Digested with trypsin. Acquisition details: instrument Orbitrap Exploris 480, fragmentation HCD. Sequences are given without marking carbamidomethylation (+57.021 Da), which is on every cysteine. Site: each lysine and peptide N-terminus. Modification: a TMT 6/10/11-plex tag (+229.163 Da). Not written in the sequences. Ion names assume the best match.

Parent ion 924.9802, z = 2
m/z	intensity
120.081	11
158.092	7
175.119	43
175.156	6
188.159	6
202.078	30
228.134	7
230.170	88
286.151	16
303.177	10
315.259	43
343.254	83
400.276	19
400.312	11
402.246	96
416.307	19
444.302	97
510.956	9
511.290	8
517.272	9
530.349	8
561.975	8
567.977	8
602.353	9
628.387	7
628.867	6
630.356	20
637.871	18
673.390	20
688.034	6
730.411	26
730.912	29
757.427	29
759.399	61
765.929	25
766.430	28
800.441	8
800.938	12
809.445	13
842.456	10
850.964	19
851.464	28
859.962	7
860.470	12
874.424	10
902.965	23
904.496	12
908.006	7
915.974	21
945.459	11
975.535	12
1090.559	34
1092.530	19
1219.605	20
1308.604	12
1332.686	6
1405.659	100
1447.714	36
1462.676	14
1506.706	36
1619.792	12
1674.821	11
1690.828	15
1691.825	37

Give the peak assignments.
120.08  immonium F
158.09  y1-NH3
175.12  y1
228.13  internal-VQ
230.17  tag ion
286.15  y2-NH3
303.18  y2
315.26  a1
343.25  b1
402.25  y3
416.31  a2
444.30  b2
517.27  y4
628.39  b4
630.36  y5
757.43  b5
759.40  y6
874.42  y7
904.50  b6
915.97  precursor-H2O++
945.46  y8
975.54  b7
1090.56  b8
1092.53  y9
1219.61  b9
1308.60  y11
1332.69  b10
1405.66  y12
1447.71  b11
1506.71  y13

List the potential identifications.
1) LTPSEFADEIDVQR [0.99]

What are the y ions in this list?
y1, y2, y3, y4, y5, y6, y7, y8, y9, y11, y12 and y13.

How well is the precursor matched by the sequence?
The m/z should be 924.9807 in theory, so the error is -0.5 ppm.

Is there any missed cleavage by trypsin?
It has none.